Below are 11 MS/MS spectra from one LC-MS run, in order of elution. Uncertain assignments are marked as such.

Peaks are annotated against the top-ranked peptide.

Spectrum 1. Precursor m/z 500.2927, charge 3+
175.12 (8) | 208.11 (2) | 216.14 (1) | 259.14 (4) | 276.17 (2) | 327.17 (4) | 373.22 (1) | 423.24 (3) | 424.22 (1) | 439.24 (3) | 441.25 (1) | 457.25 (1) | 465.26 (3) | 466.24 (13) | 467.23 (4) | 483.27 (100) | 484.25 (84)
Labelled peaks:
  175.12 y1
Likeliest peptide: KPAGGHVLAHAATIR
ID confidence: 0.60

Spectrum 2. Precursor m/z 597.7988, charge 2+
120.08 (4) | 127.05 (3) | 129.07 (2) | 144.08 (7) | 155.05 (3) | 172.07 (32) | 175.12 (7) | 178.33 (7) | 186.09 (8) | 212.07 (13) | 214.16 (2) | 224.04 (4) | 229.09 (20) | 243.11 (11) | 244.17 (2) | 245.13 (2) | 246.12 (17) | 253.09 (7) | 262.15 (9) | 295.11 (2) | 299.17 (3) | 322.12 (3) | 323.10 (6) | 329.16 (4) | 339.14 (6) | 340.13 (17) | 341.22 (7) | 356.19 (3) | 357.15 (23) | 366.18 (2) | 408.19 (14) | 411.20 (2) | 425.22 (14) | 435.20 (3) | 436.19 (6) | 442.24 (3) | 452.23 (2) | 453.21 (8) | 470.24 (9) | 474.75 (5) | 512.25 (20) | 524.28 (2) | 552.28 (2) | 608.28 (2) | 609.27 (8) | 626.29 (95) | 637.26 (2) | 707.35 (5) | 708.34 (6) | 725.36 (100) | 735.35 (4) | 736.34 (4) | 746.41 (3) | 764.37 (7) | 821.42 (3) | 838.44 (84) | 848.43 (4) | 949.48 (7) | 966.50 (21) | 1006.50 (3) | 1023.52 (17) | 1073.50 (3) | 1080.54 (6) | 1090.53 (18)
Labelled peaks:
  725.36 y6
  626.29 y5
  838.44 y7
  172.07 b2
  357.15 b4
  966.50 y8
  229.09 b3
  512.25 y4
  1023.52 y9
  340.13 b4-NH3
  408.19 y3-NH3
  425.22 y3
  212.07 b3-NH3
  243.11 internal GGQ
  262.15 y2
  470.24 b5
  453.21 b5-NH3
  609.27 y5-NH3
  186.09 internal GQ
  144.08 a2
  341.22 internal QLV
  175.12 y1
  949.48 y8-NH3
  1080.54 y10
  339.14 b4-H2O
  708.34 y6-NH3
  707.35 y6-H2O
  474.75 y8-H2O^2
  329.16 a4
  1006.50 y9-NH3
  821.42 y7-NH3
  155.05 b2-NH3
  299.17 internal GQL
  356.19 internal GGQL
  442.24 a5
  245.13 y2-NH3
  608.28 y5-H2O
  452.23 b5-H2O
  552.28 b6-NH3
Likeliest peptide: NGGQLVNSYSR
ID confidence: 0.99

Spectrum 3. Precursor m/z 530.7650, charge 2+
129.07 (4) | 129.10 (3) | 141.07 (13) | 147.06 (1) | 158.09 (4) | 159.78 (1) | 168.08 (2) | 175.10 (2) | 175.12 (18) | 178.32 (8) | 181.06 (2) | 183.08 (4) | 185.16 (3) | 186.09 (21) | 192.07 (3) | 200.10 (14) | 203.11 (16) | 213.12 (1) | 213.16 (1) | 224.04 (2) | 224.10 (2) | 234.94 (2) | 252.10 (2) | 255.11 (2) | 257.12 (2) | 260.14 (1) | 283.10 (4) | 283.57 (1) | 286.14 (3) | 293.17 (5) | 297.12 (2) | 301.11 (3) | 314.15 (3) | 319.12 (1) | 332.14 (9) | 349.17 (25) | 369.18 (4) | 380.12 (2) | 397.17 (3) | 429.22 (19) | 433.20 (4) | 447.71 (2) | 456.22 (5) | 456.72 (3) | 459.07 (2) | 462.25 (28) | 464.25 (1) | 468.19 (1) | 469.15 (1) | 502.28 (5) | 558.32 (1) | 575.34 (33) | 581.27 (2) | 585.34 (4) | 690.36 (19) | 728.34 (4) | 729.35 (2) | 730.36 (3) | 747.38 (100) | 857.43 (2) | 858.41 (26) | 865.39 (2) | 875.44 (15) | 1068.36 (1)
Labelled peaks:
  747.38 y6
  575.34 y4
  462.25 y3
  858.41 y7-NH3
  349.17 y2
  186.09 b3
  429.22 y7-H2O^2
  690.36 y5
  175.12 y1
  875.44 y7
  200.10 internal AQ
  332.14 y2-NH3
  158.09 a3
  129.07 internal GA
  314.15 b4
  301.11 internal QGD
  730.36 y6-NH3
  581.27 b7-H2O
  297.12 b4-NH3
  168.08 b3-H2O
  257.12 internal GAQ
  857.43 y7-H2O
  468.19 b6-H2O
Likeliest peptide: GGAQGDLLC(+71.04)R
ID confidence: 0.99

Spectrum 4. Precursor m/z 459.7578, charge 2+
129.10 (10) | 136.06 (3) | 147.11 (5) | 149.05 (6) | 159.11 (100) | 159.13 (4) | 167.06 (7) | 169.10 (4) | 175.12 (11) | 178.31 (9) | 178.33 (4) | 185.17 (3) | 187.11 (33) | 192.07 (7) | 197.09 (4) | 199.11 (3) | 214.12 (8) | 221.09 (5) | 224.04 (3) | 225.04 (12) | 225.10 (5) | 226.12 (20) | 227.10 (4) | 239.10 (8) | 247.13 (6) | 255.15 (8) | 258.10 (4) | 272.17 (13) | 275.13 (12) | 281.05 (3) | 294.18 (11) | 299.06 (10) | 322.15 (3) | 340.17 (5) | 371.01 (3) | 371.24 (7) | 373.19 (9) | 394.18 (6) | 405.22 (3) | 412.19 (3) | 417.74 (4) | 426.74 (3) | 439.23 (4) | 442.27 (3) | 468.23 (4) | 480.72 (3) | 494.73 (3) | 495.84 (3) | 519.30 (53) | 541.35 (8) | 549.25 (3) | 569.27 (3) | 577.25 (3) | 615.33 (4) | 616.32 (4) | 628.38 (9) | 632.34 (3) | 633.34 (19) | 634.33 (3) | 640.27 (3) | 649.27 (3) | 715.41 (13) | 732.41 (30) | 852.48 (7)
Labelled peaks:
  159.11 a2
  519.30 y4
  187.11 b2
  732.41 y6
  226.12 internal PQ
  633.34 y5
  294.18 y2
  129.10 y1-H2O
  373.19 internal PQF
  214.12 internal VN
  147.11 y1
  340.17 internal NPQ
  169.10 b2-H2O
  616.32 y5-NH3
  439.23 internal VNPQ
  405.22 y3-NH3
Likeliest peptide: SVVNPQFK
ID confidence: 0.99

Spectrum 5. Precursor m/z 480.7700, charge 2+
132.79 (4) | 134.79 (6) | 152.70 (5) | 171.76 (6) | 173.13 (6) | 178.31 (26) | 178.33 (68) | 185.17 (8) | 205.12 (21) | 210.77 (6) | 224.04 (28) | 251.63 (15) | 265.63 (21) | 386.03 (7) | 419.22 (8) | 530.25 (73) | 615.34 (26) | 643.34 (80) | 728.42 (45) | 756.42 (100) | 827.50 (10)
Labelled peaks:
  756.42 b6
  643.34 b5
  530.25 b4
  728.42 a6
  615.34 a5
  265.63 b4^2
  205.12 y2
Likeliest peptide: RMNQLLVS
ID confidence: 0.90

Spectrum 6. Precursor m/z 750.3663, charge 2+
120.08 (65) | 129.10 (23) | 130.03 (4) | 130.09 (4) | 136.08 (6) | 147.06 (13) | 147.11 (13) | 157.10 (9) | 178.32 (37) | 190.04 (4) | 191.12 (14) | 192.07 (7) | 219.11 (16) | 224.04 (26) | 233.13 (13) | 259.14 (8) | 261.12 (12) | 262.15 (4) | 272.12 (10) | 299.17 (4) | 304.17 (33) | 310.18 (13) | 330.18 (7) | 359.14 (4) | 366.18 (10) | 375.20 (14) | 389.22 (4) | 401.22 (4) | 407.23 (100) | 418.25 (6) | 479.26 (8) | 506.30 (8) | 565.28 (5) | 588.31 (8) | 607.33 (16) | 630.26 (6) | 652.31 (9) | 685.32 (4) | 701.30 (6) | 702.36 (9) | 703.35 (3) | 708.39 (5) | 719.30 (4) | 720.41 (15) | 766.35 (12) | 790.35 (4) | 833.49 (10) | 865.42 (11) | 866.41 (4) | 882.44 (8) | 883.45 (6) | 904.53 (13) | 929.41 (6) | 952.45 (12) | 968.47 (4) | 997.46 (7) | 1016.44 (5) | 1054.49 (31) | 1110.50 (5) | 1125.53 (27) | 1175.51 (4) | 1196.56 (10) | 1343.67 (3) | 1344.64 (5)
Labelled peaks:
  407.23 y3
  120.08 imm F
  304.17 b3
  1054.49 y9
  1125.53 y10
  129.10 a2
  219.11 internal FA
  191.12 internal FA-CO
  375.20 b4
  233.13 internal PY-CO
  147.11 y1
  310.18 y2
  261.12 internal PY
  865.42 y7-NH3
  1196.56 y11
  157.10 b2
  506.30 y4
  882.44 y7
  997.46 y8
  136.08 imm Y
  708.39 y6
  389.22 y3-H2O
  130.09 y1-NH3
Likeliest peptide: GVFAAGDC(+71.04)TTVPYK
ID confidence: 0.99

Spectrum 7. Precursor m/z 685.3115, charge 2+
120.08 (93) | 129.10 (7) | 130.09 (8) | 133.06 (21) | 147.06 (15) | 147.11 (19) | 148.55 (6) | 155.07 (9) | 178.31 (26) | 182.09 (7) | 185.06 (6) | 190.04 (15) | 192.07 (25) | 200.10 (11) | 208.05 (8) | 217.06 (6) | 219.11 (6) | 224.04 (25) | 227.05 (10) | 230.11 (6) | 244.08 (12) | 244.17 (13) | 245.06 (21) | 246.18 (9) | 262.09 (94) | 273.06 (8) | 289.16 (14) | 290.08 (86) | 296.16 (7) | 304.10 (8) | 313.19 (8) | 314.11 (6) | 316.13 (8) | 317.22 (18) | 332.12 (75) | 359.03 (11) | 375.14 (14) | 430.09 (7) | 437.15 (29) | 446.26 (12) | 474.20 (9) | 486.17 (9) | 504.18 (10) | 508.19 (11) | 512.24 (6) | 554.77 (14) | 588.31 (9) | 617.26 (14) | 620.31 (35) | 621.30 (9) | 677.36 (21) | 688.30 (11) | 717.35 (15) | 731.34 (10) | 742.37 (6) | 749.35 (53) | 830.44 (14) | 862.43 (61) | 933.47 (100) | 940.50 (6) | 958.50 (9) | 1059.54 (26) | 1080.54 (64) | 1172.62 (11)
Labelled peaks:
  933.47 y8
  262.09 a2
  120.08 imm F
  290.08 b2
  1080.54 y9
  862.43 y7
  749.35 y6
  620.31 y5
  437.15 b3
  147.11 y1
  317.22 y3
  375.14 internal C(+71.04)EA
  446.26 y4
  508.19 b4
  731.34 y6-H2O
  504.18 internal EC(+71.04)EA
  246.18 y2
  474.20 internal C(+71.04)EAV
  130.09 y1-NH3
  304.10 internal EC(+71.04)
  129.10 y1-H2O
  219.11 internal FA
Likeliest peptide: DC(+71.04)FALEC(+71.04)EAVK
ID confidence: 0.99

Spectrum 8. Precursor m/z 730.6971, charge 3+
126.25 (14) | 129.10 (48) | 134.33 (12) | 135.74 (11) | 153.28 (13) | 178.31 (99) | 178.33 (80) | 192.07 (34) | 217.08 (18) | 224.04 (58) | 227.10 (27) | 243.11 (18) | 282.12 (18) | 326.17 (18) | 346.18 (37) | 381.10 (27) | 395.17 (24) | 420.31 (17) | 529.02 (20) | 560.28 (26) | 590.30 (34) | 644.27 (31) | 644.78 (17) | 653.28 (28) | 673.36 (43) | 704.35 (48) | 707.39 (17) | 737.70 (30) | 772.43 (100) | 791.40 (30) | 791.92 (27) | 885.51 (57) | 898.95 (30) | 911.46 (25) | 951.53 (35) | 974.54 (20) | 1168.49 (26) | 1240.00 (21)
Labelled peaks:
  772.43 y7
  885.51 y8
  673.36 y6
  346.18 y3
  644.27 b12-H2O^2
  791.40 y14^2
  653.28 b12^2
  560.28 y5
  1168.49 b11
  395.17 b4
Likeliest peptide: EAGHVDGPEEFHLVIVDNGR
ID confidence: 0.90

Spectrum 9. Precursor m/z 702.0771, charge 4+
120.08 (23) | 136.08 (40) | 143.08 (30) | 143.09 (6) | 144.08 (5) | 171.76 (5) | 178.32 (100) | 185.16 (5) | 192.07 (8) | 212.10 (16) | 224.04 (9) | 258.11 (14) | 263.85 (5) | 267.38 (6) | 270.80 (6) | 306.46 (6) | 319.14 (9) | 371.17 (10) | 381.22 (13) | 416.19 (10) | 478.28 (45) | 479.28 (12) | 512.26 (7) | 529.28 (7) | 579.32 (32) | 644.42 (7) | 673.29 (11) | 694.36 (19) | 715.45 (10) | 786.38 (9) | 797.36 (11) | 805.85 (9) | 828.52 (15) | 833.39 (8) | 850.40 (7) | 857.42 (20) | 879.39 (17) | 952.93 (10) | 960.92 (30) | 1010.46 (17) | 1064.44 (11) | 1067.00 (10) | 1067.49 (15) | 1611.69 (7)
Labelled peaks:
  478.28 y4
  136.08 imm Y
  579.32 y5
  143.08 b2
  960.92 y16^2
  120.08 imm F
  857.42 y7
  694.36 y6
  1010.46 y17^2
  879.39 y15^2
  212.10 internal PN
  1067.49 y9-H2O
  258.11 b3
  381.22 y3
  797.36 y14-NH3^2
  673.29 b7
  416.19 internal PNGF
  1067.00 y18^2
  319.14 internal NGF
  805.85 y14^2
  786.38 b8
  529.28 internal PNGFL
Likeliest peptide: AADPNGFLVYFSDHGEEVYDTPPHK
ID confidence: 0.99

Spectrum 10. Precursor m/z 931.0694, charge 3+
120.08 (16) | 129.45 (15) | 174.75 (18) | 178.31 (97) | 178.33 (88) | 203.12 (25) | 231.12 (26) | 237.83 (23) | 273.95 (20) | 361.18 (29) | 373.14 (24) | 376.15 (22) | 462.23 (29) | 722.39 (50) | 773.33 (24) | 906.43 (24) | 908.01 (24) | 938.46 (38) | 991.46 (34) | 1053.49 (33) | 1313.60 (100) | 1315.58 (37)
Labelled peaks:
  1313.60 y11
  722.39 y6
  938.46 y8
  1053.49 y9
  462.23 y4
  361.18 y3
  373.14 internal DADA
  773.33 b8
  376.15 internal DPY
  120.08 imm F
Likeliest peptide: TDADAADLITSDC(+71.04)DPYDSEFITGER
ID confidence: 0.90

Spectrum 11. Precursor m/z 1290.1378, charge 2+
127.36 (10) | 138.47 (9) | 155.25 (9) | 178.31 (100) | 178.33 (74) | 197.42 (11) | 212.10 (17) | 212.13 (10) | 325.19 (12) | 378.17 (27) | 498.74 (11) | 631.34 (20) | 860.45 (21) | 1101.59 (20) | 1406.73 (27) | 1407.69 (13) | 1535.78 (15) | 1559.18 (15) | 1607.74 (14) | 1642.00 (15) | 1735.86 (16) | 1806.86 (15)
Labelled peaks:
  378.17 b3
  1406.73 y14
  860.45 y9
  631.34 y7
  1101.59 y11
  1735.86 y17
  1535.78 y15
  325.19 internal PNL
Likeliest peptide: VYDAPNLAEAEASFQITQGGIADAK
ID confidence: 0.90

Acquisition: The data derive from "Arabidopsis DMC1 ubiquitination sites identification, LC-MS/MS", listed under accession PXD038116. Sample conditions: organism: Arabidopsis thaliana; material: recombinant DMC1 protein purified from Escherichia coli; treatment: in vitro ubiquitination assay. For digestion, trypsin was used. Recorded on Orbitrap Fusion Lumos.